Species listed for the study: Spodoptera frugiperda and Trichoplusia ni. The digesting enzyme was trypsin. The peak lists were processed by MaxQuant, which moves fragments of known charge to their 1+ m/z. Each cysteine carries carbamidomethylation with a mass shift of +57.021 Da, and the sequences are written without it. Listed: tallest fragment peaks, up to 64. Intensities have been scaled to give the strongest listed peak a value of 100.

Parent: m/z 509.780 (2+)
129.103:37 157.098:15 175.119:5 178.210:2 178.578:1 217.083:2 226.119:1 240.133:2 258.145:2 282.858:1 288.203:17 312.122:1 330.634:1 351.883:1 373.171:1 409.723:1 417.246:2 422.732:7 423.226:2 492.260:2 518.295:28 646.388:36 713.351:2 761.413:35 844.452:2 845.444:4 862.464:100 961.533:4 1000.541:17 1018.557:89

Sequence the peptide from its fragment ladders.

For the precursor at m/z 509.780 in charge state 2+, the neutral mass is 1017.545 Da.

y ladder (C-terminus first), start = water + proton (19.018):
y1 175.119: +156.101 = R
y2 288.203: +113.084 = L/I
y3 417.246: +129.043 = E
y4 518.295: +101.049 = T
y5 646.388: +128.093 = K
y6 761.413: +115.025 = D
y7 862.464: +101.051 = T
y8 961.533: +99.069 = V
Between the last y ion and the whole peptide (MH+): 57.02 = G

b series, N-terminal residue first, counted from a proton (1.007):
b? 157.098: +156.091 = a gap that may be R, or G + V (this step gives no order)
b? 258.145: +101.047 = T
b? 373.171: +115.026 = D

Calculated mass 1017.545 Da; matched peptide GVTDKTELR. The steps do not tell L from I, so the letters chosen there are not shown by the ladders.

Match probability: 0.99
Fragment annotation:
y1	175.12
y2	288.20
y3	417.25
y4	518.30
y5	646.39
y6	761.41
y7	862.46
y8	961.53
b2	157.10
b3	258.15
b4	373.17
y7-NH3	845.44
y7-NH3 2+	423.23
b3-H2O	240.13
b7-H2O	713.35
a2	129.10
p	1018.56
TD internal	217.08